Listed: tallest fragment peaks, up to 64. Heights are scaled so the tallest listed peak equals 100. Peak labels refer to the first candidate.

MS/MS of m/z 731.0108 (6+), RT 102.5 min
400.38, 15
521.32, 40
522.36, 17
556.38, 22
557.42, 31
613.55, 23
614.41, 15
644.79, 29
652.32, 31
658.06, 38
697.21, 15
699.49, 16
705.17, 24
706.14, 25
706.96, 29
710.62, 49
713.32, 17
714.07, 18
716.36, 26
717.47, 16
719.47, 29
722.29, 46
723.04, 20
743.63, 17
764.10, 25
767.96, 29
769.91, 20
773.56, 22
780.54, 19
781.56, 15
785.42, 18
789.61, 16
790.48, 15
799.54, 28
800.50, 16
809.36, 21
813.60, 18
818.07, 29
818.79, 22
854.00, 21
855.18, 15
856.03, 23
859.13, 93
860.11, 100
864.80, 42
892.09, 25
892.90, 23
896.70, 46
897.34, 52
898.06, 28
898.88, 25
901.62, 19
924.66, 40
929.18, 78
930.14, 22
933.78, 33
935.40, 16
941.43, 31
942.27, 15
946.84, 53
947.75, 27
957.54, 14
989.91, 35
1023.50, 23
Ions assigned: y(5) = 521.32, y(5) iso1 = 522.36, b(3) = 556.38, b(4) = 613.55, y(6) = 652.32, y(12)²⁺ or b(10)²⁺ = 658.06, y(7) = 780.54, b(5) = 799.54, b(5) iso1 = 800.50, y(24)³⁺ = 859.13, y(26)³⁺ = 946.84
Ranking:
1) [+229.1629]-NVLGWQDANSTEFDPTTSHPVVVDMPEHNPGQMGGTMR	0.90
Mods: a TMT 6/10/11-plex tag on the N-terminus; Protein's organism: Homo sapiens

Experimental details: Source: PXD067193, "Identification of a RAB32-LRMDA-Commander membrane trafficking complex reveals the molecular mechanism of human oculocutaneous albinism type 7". In terms of species, the sample is from Homo sapiens. Sample conditions: material: GFP-trap pulldown from cultured cells; treatment: GFP-trap pull-down; method: TMT 10plex, high-pH fractionated, SPS-MS3, Proteome Discoverer result file. The proteins were cleaved with trypsin. Fragmentation method: CID. Fragment m/z values are accurate only to about 0.5.